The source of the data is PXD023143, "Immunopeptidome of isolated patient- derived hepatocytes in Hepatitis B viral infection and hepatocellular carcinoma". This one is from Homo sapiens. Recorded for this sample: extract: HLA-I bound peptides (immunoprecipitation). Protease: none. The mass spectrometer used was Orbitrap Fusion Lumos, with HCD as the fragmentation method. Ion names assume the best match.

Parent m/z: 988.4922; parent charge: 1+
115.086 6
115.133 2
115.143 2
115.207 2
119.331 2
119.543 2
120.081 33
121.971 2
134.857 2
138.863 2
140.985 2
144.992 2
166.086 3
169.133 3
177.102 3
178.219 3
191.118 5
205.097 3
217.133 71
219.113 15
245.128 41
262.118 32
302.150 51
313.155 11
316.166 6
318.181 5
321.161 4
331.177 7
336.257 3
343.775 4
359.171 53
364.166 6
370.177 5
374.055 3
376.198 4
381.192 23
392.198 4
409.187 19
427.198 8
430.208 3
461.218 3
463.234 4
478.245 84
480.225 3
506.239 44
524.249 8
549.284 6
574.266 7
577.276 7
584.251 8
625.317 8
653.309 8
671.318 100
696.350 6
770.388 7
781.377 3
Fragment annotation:
imm(F) 120.08
y1 166.09
a2 191.12
b2 219.11
FGG internal 262.12
PFG internal 302.15
y2 313.16
b3 318.18
PFGG internal 359.17
y3 370.18
y4-H2O 409.19
y4 427.20
PFGGF internal 506.24
y5 574.27
y6 671.32
y7 770.39
Best candidate: FAVPFGGFF (very high, 99%)
Molecular formula: C53H65N9O10 | Calculated mass: 987.4854 Da | Error: -0.5 ppm | Bond coverage: 7 of 8 | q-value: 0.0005 | Species: Homo sapiens | Observed mass: 987.485 Da | Stretches of unproven order: F1-A2